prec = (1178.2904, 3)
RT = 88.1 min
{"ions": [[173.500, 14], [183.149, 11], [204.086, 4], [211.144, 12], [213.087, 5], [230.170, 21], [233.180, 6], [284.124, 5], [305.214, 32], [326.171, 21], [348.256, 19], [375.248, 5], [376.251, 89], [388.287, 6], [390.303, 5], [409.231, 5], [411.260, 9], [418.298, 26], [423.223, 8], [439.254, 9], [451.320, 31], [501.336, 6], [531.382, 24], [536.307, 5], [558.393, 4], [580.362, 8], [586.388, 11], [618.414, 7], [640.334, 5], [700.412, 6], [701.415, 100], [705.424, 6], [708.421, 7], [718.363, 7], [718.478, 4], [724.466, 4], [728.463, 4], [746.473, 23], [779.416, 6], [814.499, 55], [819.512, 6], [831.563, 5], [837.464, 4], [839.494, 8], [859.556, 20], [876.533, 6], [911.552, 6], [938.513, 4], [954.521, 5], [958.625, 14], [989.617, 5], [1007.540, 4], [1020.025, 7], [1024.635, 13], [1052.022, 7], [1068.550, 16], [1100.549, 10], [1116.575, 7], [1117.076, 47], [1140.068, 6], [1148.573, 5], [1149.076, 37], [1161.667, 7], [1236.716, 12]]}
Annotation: y1 +K[TMTpro] 451.320, y2 +E 580.362, y3 +Q 708.421, y4 +E 837.464, y5 +T 938.513, y12^2 1052.022, y13^2 +P 1100.549, y14^2 +P 1149.076, b1 +[TMTpro]-A 376.251, b3 +PL 586.388, b4 +D 701.415, b5 +I 814.499, b6 +P 911.552, b7 +I 1024.635, b9 +PD 1236.716, y12-64^2 1020.025, y13-64^2 1068.550, y14-64^2 1117.076, y14-18^2 1140.068, a1 348.256, a3 558.393, internal PL-28 183.149, internal PL 211.144, internal PD 213.087, internal PLD 326.171, internal PIPD 423.223, internal PLDI 439.254, internal PLDIP 536.307, internal PPPK[TMTpro] 724.466, internal PPPK[TMTpro]D 839.494, internal PPPK[TMTpro]DD 954.521, tag ion 305.214
Hits:
#1 [TMTpro]-APLDIPIPDPPPK[TMTpro]DDEM[Oxidation]ETEQEK[TMTpro] (confidence 0.99)
PTMs: a TMTpro tag on the N-terminus, a TMTpro tag on K13, oxidation on M17 and a TMTpro tag on K23
Error: +0.5 ppm
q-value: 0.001
Order not shown by the fragments: P2-L3, P8-D9, P12-E18

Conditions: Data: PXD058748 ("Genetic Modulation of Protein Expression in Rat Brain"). The analysed material came from Rattus norvegicus. The sample: material: whole brain. The proteins had been digested by trypsin. Spectra from Orbitrap Fusion, fragmentation method HCD.